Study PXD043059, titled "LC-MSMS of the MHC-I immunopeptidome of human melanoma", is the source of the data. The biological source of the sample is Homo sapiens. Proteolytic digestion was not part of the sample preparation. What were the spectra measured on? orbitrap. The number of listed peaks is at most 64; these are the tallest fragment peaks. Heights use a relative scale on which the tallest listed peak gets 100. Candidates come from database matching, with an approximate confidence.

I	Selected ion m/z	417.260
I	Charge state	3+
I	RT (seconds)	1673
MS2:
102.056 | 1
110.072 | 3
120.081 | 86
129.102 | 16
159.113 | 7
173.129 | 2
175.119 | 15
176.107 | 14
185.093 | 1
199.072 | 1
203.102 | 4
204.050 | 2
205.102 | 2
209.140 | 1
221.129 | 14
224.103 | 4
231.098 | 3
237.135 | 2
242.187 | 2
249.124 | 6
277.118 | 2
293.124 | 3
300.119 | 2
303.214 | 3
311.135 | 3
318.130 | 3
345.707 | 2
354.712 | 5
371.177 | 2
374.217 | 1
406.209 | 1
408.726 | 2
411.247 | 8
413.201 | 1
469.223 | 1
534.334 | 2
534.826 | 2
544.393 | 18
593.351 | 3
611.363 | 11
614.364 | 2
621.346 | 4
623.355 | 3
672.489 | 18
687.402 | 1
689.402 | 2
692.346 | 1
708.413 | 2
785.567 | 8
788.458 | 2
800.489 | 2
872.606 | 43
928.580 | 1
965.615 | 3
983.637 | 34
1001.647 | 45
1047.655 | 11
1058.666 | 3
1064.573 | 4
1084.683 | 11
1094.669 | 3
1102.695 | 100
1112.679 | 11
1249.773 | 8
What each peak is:
ion	m/z
y1	175.119
y2	303.214
y4	544.393
y5	672.489
y6	785.567
y7	872.606
y8	1001.647
y9	1102.695
b2	249.124
y8-H2O	983.637
y9-H2O	1084.683
a2	221.129
int TE-CO	203.102
int TE	231.098
int LK	242.187
int TES-H2O	300.119
int TES	318.130
imm. E	102.056
imm. F	120.081
Best candidate: FTESLKKIKR
Certainty: firm, 99%
Molecular formula: C57H100N16O15; Theoretical neutral mass: 1248.7554 Da; Share of listed intensity explained: 72%; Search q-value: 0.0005; Observed mass: 1248.758 Da